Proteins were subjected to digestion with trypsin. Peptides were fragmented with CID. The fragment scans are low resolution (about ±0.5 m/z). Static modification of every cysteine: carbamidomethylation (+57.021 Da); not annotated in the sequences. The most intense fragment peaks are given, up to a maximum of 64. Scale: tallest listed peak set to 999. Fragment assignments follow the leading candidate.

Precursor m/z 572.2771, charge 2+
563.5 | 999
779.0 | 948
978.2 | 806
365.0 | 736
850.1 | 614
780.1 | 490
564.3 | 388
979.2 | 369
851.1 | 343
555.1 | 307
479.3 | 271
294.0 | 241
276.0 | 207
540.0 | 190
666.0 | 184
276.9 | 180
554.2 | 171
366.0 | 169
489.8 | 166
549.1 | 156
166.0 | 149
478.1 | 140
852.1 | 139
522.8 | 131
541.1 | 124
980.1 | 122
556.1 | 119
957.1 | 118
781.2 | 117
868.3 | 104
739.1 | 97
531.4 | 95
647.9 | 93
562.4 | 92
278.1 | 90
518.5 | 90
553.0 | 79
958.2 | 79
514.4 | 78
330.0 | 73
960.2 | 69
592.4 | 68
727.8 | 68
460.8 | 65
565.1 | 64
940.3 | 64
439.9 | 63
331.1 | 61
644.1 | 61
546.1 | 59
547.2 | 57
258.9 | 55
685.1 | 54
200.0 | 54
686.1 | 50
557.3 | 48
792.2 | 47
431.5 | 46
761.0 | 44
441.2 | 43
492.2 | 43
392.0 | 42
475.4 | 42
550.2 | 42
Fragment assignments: 166.0 [y1], 294.0 [y2], 365.0 [y3], 478.1 [y4], 957.1 [y9], 479.3 [y9++], 522.8 [y10++], 553.0 [b6], 666.0 [b7], 779.0 [b8], 850.1 [b9], 978.2 [b10], 489.8 [b10++], 276.0 [y2-H2O], 940.3 [y9-NH3], 960.2 [b10-H2O], 563.5 [precursor-H2O++], 366.0 [y3 isotope], 780.1 [b8 isotope], 851.1 [b9 isotope], 958.2 [y9 isotope], 979.2 [b10 isotope]
Sequence: VSGGDHILAQM[Oxidation]
Confidence in the match: 99%
Formula: C47H78N14O17S; Intensity explained: 65%; Bond coverage: 7 of 10; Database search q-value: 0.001